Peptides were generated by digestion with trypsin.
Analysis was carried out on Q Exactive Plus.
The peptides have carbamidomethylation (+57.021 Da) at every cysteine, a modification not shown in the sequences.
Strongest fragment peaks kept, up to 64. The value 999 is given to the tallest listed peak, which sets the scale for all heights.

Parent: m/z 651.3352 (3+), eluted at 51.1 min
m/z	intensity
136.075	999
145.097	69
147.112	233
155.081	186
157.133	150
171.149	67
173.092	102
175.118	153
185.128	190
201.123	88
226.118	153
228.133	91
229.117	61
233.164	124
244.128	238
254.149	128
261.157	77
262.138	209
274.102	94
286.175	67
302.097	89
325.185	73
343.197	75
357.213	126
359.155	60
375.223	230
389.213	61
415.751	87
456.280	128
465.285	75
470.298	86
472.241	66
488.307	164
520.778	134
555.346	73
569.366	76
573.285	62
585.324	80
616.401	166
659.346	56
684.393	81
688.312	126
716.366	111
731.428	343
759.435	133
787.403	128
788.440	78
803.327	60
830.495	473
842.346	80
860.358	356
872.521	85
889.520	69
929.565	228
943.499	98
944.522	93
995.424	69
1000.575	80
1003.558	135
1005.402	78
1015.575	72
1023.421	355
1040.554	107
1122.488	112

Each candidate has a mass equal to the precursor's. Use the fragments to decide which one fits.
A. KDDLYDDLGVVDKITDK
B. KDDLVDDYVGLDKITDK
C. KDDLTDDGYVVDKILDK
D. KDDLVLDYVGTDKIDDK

It's C: KDDLTDDGYVVDKILDK. The number of matched b and y ions is 6 for A, 5 for B, 18 for C and 6 for D.

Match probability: 99%
Fragment matches:
- 136.075: immonium Y
- 147.112: y1
- 201.123: internal DL-CO
- 226.118: b2-H2O
- 229.117: internal DL
- 244.128: b2
- 262.138: y2
- 343.197: internal VDK
- 357.213: y3-H2O
- 359.155: b3
- 375.223: y3
- 415.751: y7^2
- 456.280: y8-H2O^2
- 465.285: y8^2
- 470.298: y4-H2O
- 472.241: b4
- 488.307: y4
- 573.285: b5
- 616.401: y5
- 688.312: b6
- 731.428: y6
- 830.495: y7
- 842.346: b8-H2O
- 860.358: b8
- 929.565: y8
- 995.424: a9
- 1023.421: b9
- 1122.488: b10
Probable second peptide in the scan: TAIAIDTIINQK (2+, m/z 650.88): b2 173.092, b3 286.175, y3 389.213, b6 585.324, y9 1015.575